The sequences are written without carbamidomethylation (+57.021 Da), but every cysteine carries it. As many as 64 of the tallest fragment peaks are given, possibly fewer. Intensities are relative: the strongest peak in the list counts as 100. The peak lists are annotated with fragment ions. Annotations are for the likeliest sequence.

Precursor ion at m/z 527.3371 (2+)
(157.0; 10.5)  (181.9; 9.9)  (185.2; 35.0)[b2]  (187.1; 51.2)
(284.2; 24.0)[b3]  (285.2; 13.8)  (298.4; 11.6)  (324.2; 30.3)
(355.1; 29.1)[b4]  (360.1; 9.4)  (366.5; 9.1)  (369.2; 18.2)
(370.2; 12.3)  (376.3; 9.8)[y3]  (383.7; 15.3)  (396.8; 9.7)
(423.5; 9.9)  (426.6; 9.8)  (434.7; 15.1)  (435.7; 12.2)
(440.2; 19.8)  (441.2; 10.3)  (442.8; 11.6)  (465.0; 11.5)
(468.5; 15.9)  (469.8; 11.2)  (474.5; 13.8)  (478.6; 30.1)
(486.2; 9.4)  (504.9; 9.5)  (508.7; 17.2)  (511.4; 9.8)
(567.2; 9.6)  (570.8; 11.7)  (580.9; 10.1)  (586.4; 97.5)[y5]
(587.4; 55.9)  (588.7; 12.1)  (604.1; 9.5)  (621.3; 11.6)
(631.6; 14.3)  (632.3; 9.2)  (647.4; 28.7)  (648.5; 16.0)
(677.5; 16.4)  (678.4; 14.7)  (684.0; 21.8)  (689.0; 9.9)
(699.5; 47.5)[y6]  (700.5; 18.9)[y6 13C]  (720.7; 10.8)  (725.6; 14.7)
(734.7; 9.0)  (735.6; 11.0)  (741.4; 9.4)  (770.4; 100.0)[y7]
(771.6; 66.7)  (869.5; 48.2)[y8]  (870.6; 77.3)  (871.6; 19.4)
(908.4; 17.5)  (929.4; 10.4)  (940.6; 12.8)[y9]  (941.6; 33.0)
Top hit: LAVALPLQTK
Estimated probability: 0.99
Runners-up: nothing close
Modified residues: none
Chemical formula: C49H88N12O13
Precursor mass error: +0.3 ppm
Matched intensity: 31%
Bond coverage: 6 of 9
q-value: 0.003
Protein: Pleiotropic regulator 1 (PLRG1, O43660)
Organism: Homo sapiens
Precursor neutral mass: 1052.660 Da
Peptide ends: one end was not made by the enzyme
Order not fixed by the main ion series: P6-L7, Q8-K10

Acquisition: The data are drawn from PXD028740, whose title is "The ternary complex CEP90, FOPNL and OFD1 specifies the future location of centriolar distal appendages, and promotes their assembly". The analysed material came from Homo sapiens. Cleavage enzyme: trypsin. Measured on Orbitrap Fusion (CID). Fragment m/z values are accurate only to about 0.5.